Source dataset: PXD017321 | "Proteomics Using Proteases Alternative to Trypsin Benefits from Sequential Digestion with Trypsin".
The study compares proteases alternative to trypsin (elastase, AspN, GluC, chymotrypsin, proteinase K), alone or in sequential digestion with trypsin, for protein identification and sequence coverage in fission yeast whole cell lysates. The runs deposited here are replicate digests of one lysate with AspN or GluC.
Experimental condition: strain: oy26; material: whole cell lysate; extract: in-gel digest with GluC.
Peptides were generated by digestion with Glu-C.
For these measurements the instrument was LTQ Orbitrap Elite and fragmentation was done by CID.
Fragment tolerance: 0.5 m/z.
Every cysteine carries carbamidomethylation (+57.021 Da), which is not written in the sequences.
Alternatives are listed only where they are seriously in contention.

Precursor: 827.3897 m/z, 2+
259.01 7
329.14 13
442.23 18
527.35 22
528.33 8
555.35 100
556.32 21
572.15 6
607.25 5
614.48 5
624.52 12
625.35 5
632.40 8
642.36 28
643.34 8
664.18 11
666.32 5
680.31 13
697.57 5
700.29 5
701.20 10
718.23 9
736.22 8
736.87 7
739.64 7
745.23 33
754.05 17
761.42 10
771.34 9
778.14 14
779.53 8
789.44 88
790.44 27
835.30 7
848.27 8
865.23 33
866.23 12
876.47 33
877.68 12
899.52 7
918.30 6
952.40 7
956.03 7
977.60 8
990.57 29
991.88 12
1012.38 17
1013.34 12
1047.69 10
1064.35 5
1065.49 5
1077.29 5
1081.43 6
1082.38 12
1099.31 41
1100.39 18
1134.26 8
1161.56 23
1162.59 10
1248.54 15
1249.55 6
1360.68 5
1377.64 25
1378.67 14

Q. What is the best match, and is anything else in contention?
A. TARLISFSNGNSEEE, 0.99

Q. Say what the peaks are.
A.
259.01 y2-H2O
329.14 b3
442.23 b4
527.35 a5
555.35 b5
556.32 b5 isotope
607.25 y5
614.48 a6
642.36 b6
643.34 b6 isotope
664.18 y6
754.05 b14++
761.42 a7
771.34 b7-H2O
778.14 y7
789.44 b7
790.44 b7 isotope
848.27 y8-NH3
865.23 y8
866.23 y8 isotope
876.47 b8
990.57 b9
1012.38 y9
1013.34 y9 isotope
1081.43 y10-H2O
1082.38 y10-NH3
1099.31 y10
1100.39 y10 isotope
1161.56 b11
1162.59 b11 isotope
1248.54 b12
1249.55 b12 isotope
1360.68 b13-NH3
1377.64 b13
1378.67 b13 isotope